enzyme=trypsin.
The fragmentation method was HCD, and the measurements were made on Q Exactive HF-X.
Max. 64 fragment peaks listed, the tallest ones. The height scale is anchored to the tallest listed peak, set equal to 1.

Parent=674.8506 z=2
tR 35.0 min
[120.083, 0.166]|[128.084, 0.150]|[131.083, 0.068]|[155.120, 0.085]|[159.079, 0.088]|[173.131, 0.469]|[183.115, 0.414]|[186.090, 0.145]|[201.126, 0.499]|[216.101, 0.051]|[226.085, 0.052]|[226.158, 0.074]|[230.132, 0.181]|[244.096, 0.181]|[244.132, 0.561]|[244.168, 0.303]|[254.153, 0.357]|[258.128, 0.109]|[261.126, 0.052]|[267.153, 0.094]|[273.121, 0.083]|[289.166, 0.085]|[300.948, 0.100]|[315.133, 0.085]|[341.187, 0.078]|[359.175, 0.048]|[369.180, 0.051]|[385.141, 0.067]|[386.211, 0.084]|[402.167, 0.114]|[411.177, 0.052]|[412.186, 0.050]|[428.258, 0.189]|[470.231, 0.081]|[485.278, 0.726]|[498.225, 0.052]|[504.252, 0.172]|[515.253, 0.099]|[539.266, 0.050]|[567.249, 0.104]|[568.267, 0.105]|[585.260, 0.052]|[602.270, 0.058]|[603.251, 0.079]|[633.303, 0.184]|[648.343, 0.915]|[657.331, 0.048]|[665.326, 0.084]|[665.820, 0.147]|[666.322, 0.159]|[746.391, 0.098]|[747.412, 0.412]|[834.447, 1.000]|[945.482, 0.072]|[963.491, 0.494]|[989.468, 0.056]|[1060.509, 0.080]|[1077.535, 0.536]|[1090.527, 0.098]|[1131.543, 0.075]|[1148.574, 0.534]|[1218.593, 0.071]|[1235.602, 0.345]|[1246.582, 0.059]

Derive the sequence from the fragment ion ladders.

The precursor at m/z 674.8506 with charge 2+ has a neutral mass of 1347.687 Da.

y series, C-terminal end first, starting from the mass of water plus a proton (19.018):
y2 244.168: +225.150 = a gap, perhaps K + P
y4 428.258: +184.090 = a gap, perhaps P + S
y5 485.278: +57.020 = G
y6 648.343: +163.065 = Y
y7 747.412: +99.069 = V
y8 834.447: +87.035 = S
y9 963.491: +129.044 = E
y10 1077.535: +114.044 = N
y11 1148.574: +71.039 = A
y12 1235.602: +87.028 = S
End of the y ladder to MH+: 113.09 = L/I

b ions: N-terminus first, starting mass one proton (1.007):
b2 201.126: +200.119 = a gap, perhaps L/I + S, or T + V
b4 386.211: +185.085 = a gap, perhaps A + N, or G + Q
b5 515.253: +129.042 = E

Together the steps give LSANESVYG(184.090 Da)(225.150 Da), with each open stretch written as its mass. L stands for leucine or isoleucine, which have the same mass.

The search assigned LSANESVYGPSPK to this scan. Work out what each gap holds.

184.090: PS, 184.085 by calculation
225.150: PK, 225.148 by calculation
Its calculated mass is 1347.667 Da, and the precursor gives 1347.687.

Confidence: almost certain, 99%
Fragment matches: y2 244.168, y4 428.258, y5 485.278, y6 648.343, y7 747.412, y8 834.447, y9 963.491, y10 1077.535, y10++ 539.266, y11 1148.574, y12 1235.602, b2 201.126, b4 386.211, b5 515.253, y2-H2O 226.158, y9-H2O 945.482, y10-NH3 1060.509, y11-NH3 1131.543, b2-H2O 183.115, b3-H2O 254.153, b4-NH3 369.180, b5-NH3 498.225, b6-NH3 585.260, a2 173.131, int. SA-CO 131.083, int. SA 159.079, int. AN 186.090, int. NE-CO 216.101, int. NE-H2O 226.085, int. NE 244.096, int. SAN 273.121, int. ANE 315.133, int. SANE 402.167